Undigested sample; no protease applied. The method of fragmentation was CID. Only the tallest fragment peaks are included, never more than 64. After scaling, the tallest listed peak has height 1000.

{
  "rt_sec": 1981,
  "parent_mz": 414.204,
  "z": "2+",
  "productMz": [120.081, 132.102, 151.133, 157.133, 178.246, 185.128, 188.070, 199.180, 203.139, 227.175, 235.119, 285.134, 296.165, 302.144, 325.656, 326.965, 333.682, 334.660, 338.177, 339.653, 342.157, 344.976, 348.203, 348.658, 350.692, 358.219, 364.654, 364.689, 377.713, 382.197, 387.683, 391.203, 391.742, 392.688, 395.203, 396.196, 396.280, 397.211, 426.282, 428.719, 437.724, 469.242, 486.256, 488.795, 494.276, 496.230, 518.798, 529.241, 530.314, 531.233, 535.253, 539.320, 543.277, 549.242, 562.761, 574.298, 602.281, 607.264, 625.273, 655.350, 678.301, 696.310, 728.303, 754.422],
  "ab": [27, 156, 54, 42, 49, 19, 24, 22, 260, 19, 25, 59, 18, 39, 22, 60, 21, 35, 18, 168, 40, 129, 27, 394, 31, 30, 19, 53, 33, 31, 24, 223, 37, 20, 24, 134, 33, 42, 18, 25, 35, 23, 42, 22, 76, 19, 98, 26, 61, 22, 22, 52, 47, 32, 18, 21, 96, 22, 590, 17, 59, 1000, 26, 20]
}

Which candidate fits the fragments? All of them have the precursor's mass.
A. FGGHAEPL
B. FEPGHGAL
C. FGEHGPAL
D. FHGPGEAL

D
The matched b and y ions number 3 for A, 5 for B, 6 for C and 10 for D.

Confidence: almost certain
Fragment assignments:
132.102 y1
203.139 y2
486.256 y5
543.277 y6
285.134 b2
342.157 b3
496.230 b5
625.273 b6
696.310 b7
348.658 b7^2
185.128 y2-H2O
607.264 b6-H2O
678.301 b7-H2O
339.653 b7-H2O^2
120.081 imm. F